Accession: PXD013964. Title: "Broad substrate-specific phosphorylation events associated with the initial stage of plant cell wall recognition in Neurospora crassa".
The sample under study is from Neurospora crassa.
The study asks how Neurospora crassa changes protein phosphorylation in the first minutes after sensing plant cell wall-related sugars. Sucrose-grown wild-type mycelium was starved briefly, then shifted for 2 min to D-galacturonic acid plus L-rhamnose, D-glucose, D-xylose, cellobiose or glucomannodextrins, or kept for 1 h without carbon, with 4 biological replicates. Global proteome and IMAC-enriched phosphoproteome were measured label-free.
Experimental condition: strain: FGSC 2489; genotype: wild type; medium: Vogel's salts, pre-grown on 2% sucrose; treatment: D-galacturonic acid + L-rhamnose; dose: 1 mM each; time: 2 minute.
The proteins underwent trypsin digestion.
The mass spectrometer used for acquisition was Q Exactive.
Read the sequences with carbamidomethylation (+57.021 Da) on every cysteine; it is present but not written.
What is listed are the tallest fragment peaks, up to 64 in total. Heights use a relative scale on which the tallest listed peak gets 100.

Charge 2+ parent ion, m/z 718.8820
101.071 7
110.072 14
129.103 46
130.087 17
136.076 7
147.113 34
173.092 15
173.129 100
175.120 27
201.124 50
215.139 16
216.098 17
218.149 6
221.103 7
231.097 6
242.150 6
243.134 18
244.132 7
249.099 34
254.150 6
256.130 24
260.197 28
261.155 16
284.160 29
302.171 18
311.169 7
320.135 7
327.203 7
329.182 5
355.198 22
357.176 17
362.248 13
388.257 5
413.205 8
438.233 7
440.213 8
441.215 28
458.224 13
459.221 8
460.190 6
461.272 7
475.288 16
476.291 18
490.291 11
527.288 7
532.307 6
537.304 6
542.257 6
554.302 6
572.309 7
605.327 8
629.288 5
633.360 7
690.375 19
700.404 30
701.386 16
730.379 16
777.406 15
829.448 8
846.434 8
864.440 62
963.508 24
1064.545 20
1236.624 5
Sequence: TVTATVSSGTGSGIAK
Match confidence: 99%
Mods: none
Formula: C59H105N17O24
Share of listed intensity explained: 53%
Backbone bonds with an ion: 13 of 15
Observed mass: 1435.749 Da
Order not fixed by the main ion series: T1-V2, G13-I14
Annotation: y1-H2O (129.103) | y1-NH3 (130.087) | y1 (147.113) | int TA (173.092) | a2 (173.129) | b2 (201.124) | int GTG (216.098) | y2 (218.149) | int GIA (242.150) | b3-H2O (284.160) | b3 (302.171) | int SGIA (329.182) | b4-H2O (355.198) | y4 (388.257) | y5 (475.288) | y6 (532.307) | y7 (633.360) | y8 (690.375) | y9 (777.406) | y10-H2O (846.434) | y10 (864.440) | y11 (963.508) | y12 (1064.545) | y14 (1236.624)